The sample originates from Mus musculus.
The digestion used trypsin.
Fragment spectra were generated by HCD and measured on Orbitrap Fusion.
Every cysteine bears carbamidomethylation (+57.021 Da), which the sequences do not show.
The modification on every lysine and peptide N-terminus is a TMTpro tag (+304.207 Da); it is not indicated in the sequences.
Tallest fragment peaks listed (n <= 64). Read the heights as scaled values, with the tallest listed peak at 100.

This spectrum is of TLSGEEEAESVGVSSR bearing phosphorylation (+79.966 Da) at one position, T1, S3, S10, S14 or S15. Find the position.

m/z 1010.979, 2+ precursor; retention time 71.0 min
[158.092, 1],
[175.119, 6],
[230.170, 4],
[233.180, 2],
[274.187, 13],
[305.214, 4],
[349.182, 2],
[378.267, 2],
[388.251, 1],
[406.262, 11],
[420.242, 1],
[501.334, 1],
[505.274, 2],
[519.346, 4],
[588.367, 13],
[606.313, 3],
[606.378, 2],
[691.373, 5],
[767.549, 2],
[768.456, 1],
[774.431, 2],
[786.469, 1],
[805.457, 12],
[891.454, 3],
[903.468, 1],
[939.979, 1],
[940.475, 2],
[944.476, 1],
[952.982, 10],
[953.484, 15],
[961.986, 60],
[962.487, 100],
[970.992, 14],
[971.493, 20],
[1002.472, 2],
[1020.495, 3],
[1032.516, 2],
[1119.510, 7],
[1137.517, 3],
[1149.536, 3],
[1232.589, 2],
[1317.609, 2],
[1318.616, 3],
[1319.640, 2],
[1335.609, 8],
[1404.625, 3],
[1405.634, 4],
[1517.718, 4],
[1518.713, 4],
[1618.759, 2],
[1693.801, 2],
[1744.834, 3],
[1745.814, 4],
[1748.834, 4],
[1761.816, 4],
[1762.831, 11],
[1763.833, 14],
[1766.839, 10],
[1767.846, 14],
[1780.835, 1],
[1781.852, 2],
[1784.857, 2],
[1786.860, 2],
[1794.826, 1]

TLS[Phospho]GEEEAESVGVSSR, modified at S3. Fits S3, not T1: b_1 at 406.262 and b_2 at 519.346. y_7 at 691.373, y_11 at 1149.536 and y_13 at 1335.609 can be explained by S3 but not by S10. It is S3, and not S14, that fits y_7 at 691.373, y_11 at 1149.536 and y_13 at 1335.609.

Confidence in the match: confident
Peak labels: 158.092 [y_1-NH3], 175.119 [y_1], 305.214 [intact tag], 349.182 [y_3], 378.267 [a_1], 406.262 [b_1], 501.334 [b_2-H2O], 505.274 [y_5], 519.346 [b_2], 588.367 [b_3-H3PO4], 691.373 [y_7], 774.431 [b_5-H3PO4], 891.454 [y_9], 903.468 [b_6-H3PO4], 961.986 [parent-H3PO4^2], 962.487 [parent-H3PO4^2+i], 1020.495 [y_10], 1032.516 [b_7-H3PO4], 1149.536 [y_11], 1232.589 [b_9-H3PO4], 1319.640 [b_10-H3PO4], 1335.609 [y_13], 1404.625 [y_14-H3PO4], 1405.634 [y_14-H3PO4+i], 1517.718 [y_15-H3PO4], 1518.713 [y_15-H3PO4+i]